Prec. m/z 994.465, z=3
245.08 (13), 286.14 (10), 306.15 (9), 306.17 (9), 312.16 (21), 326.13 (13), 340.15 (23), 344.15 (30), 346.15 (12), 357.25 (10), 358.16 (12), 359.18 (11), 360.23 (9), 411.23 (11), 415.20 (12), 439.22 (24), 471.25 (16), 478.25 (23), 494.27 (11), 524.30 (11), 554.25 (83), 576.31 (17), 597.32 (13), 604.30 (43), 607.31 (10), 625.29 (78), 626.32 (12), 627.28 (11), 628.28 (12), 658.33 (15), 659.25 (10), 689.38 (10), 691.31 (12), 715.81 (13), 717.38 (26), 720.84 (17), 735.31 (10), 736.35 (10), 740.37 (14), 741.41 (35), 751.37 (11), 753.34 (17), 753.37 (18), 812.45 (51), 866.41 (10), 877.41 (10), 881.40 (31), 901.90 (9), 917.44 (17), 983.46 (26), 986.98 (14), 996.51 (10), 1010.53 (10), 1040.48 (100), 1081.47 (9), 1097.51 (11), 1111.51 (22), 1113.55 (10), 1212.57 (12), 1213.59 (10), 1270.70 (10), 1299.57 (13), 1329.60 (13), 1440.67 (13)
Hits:
- [Gln->pyro-Glu]-QVEVDAQQC[Propionamide]MLEILDTAGTEQFTAMR, confident, 99%
PTMs: cyclisation to pyroglutamate on the N-terminus and propionamide on C9
Formula: C125H201N33O45S3
Calculated mass: 2980.3616 Da
Bond coverage: 14 of 25
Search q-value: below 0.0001
Fragment assignments:
286.14: internal VDA
306.15: y2
312.16: a3
340.15: b3
439.22: b4
471.25: internal EILD
554.25: b5
607.31: y5-H2O
625.29: b6
720.84: y13(2+)
736.35: y6-NH3
753.34: b7
753.37: y6
881.40: b8
983.46: y8
1040.48: y9
1111.51: y10
1212.57: y11
1299.57: b11
1440.67: y13

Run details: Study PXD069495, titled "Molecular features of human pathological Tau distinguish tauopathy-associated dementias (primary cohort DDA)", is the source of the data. This one is from Homo sapiens. Recorded for this sample: material: cerebral cortex; clinical group: Alzheimer disease; extract: sarkosyl-insoluble fraction. The digesting enzyme was trypsin. Run on timsTOF Pro.